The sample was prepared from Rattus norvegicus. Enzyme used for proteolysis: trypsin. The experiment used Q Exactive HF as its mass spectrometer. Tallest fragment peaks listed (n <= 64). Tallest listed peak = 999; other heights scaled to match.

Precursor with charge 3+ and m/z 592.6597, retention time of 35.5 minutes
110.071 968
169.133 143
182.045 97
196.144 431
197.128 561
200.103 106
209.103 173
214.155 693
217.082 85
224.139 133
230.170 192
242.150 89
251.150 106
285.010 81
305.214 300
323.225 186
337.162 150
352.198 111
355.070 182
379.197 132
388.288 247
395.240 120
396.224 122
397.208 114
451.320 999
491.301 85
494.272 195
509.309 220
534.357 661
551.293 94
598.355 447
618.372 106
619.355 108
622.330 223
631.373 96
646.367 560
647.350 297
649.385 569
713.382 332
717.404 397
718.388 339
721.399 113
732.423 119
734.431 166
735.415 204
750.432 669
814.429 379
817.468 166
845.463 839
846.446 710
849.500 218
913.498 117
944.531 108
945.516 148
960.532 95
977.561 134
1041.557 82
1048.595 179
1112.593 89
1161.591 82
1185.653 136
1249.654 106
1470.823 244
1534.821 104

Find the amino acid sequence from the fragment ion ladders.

Given a precursor m/z of 592.6597 and a charge of 3+, the neutral mass equals 1774.957 Da.

Stepping through the y ions from the C-terminus, beginning from water plus a proton (19.018):
y1 451.320: +432.302 = K(+304.21)
y2 598.355: +147.035 = M(+15.99)
y3 713.382: +115.027 = D
y4 814.429: +101.047 = T
y5 913.498: +99.069 = V
y6 1041.557: +128.059 = Q
y7 1112.593: +71.036 = A
y8 1249.654: +137.061 = H
y 1534.821: +285.167 = a gap consistent with V + W
The last y ion falls 241.14 short of MH+, which corresponds to a gap consistent with L/I + Q

From the N-terminus, the b series, with one proton (1.007) as its origin:
b2 242.150: +241.143 = a gap consistent with L/I + Q
b 735.415: +493.265 = a gap, left open

These singly charged ions give only part of the sequence: {241.143}{285.167}HAQVTDM[+15.9949]K[+304.2071].

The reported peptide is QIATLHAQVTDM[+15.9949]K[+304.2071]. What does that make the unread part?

- QI: calculated 241.143, observed 241.143
- ATL: calculated 285.169, observed 285.167
The peptide's calculated mass is 1774.957 Da.

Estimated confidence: firm, 99%
Assignments: y1 451.320; imm(H) 110.071; b8-H2O 845.463; b8-NH3 846.446; a2 214.155; y4-CH4SO 750.432; y2-CH4SO 534.357; y3-CH4SO 649.385; b6-H2O 646.367; y2 598.355; b7-H2O 717.404; y4 814.429; b7-NH3 718.388; y3 713.382; cleaved tag 305.214; b6-NH3 647.350; y11-CH4SO 1470.823; b5-H2O 509.309; y5-CH4SO 849.500; b7 735.415; y7-CH4SO 1048.595; int. HA 209.103; int. HAQ 337.162; b9-NH3 945.516; y8-CH4SO 1185.653; y6-CH4SO 977.561; b2-H2O 224.139; b4-H2O 396.224; y5 913.498; b4-NH3 397.208; int. TLH 352.198; b9-H2O 944.531; int. LH 251.150; int. AQ 200.103; y8 1249.654; y11 1534.821; b2 242.150; y7 1112.593; int. TD 217.082; y6 1041.557; b11-NH3 1161.591